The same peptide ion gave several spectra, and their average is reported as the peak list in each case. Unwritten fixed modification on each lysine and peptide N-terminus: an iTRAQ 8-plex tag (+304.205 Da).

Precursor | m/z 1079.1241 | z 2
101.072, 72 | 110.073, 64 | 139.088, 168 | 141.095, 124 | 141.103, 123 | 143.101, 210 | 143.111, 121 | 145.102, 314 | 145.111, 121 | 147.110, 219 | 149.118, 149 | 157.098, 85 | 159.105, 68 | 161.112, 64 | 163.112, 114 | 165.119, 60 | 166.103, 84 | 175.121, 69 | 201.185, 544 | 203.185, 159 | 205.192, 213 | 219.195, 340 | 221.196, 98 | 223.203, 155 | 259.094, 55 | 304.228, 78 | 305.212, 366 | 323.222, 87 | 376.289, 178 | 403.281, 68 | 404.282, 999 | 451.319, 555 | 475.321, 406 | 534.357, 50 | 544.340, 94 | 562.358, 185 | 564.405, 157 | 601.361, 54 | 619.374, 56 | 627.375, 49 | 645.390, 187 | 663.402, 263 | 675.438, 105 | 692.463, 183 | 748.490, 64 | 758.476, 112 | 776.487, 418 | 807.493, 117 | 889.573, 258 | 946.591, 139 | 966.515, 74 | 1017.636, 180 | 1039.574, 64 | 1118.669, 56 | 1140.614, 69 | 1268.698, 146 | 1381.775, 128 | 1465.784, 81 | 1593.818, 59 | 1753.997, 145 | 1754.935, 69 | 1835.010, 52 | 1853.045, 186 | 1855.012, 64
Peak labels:
| m/z | ion |
|---|---|
| 101.072 | imm(Q) |
| 305.212 | whole tag |
| 376.289 | a1+ |
| 404.282 | b1+ |
| 451.319 | y1+ |
| 475.321 | b2+ |
| 534.357 | a3+ |
| 544.340 | b3-H2O+ |
| 562.358 | b3+ |
| 564.405 | y2+ |
| 645.390 | b4-H2O+ |
| 663.402 | b4+ |
| 675.438 | y3-NH3+ |
| 692.463 | y3+ |
| 748.490 | a5+ |
| 758.476 | b5-H2O+ |
| 776.487 | b5+ |
| 807.493 | y4+ |
| 889.573 | b6+ |
| 946.591 | b7+ |
| 1017.636 | b8+ |
| 1039.574 | y6+ |
| 1118.669 | b9+ |
| 1140.614 | y7+ |
| 1268.698 | y9+ |
| 1381.775 | y10+ |
| 1465.784 | b12+ |
| 1753.997 | y14+ |
Best match: VASTLLGATTMDQLK
Chance of being right: 99%
Modifications: only the fixed ones; Formula: C80[13C]14H165N23[15N]2O29S; Monoisotopic mass: 2156.2336 Da; Explained intensity: 56%; Source protein: Protein tas (tas, P0A9T4); Position in protein: 302-316; Taxon: Escherichia coli; Order taken from the database: T10-M11

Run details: The sample was sourced from Escherichia coli. Fragmentation by HCD.